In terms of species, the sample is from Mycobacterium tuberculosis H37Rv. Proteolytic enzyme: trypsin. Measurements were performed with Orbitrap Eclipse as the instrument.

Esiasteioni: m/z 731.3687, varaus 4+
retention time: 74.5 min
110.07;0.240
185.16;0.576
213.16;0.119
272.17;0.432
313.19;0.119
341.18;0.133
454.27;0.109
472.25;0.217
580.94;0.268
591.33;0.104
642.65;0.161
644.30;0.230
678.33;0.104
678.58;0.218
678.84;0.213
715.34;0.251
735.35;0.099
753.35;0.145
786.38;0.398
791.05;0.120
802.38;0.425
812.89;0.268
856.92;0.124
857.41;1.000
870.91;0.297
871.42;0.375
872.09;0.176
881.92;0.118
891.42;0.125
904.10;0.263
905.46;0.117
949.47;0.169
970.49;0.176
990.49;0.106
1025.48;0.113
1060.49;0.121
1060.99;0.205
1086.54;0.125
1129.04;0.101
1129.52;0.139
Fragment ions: immonium H (110.07) | a(2) (185.16) | b(2) (213.16) | y(2) (272.17) | internal-VPSG (341.18) | b(5) (454.27) | y(4) (472.25) | internal-PSGVLH (591.33) | y(6) (644.30) | y(27)(4+) (678.33) | y(27)(4+)+i (678.58) | y(27)(4+)+2i (678.84) | y(7) (715.34) | y(8) (786.38) | y(16)(2+) (812.89) | y(9) (857.41) | y(27)(3+) (904.10) | y(10) (970.49) | y(21)(2+) (1060.49) | y(21)(2+)+i (1060.99) | y(22)(2+) (1129.04)
Plausible peptides:
1) LVPSGVLHAATDHPGYAEHIAAAGDAEPR (very likely, 90%)
Modifications: none; Calculated mass: 2921.4420 Da; Precursor error: +1.3 ppm; Explained intensity: 62%; Bonds covered: 12 of 28; From protein: tRNA (guanine-N(7)-)-methyltransferase (trmB, P9WFY9); Location: 184-212; Precursor neutral mass: 2921.446 Da